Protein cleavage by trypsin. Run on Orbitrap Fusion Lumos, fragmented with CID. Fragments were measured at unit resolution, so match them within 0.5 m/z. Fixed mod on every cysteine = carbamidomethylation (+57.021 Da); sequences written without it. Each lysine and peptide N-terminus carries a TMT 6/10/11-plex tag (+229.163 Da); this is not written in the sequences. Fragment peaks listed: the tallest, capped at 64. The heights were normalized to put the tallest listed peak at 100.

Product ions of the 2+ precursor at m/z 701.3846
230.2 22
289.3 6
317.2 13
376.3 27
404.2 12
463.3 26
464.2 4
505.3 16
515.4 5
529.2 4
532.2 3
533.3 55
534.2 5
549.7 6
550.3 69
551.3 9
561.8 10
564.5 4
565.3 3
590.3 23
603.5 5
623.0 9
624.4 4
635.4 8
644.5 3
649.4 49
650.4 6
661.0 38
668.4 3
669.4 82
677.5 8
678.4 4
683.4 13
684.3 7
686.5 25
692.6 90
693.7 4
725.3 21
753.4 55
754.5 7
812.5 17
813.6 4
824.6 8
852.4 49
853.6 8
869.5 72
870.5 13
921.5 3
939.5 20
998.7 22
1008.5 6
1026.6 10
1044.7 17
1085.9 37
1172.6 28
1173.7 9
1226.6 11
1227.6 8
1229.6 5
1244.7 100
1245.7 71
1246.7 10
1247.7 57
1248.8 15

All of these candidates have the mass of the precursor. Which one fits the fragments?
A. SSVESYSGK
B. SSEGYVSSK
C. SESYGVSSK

B - SSEGYVSSK.

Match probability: 0.99
Assigned peaks: 289.3 [a1]; 317.2 [b1]; 376.3 [y1]; 404.2 [b2]; 463.3 [y2]; 464.2 [y2 isotope]; 505.3 [a3]; 533.3 [b3]; 534.2 [b3 isotope]; 550.3 [y3]; 551.3 [y3 isotope]; 590.3 [b4]; 649.4 [y4]; 650.4 [y4 isotope]; 692.6 [precursor-H2O++]; 725.3 [a5]; 753.4 [b5]; 754.5 [b5 isotope]; 812.5 [y5]; 813.6 [y5 isotope]; 852.4 [b6]; 853.6 [b6 isotope]; 869.5 [y6]; 870.5 [y6 isotope]; 921.5 [b7-H2O]; 939.5 [b7]; 1008.5 [b8-H2O]; 1026.6 [b8]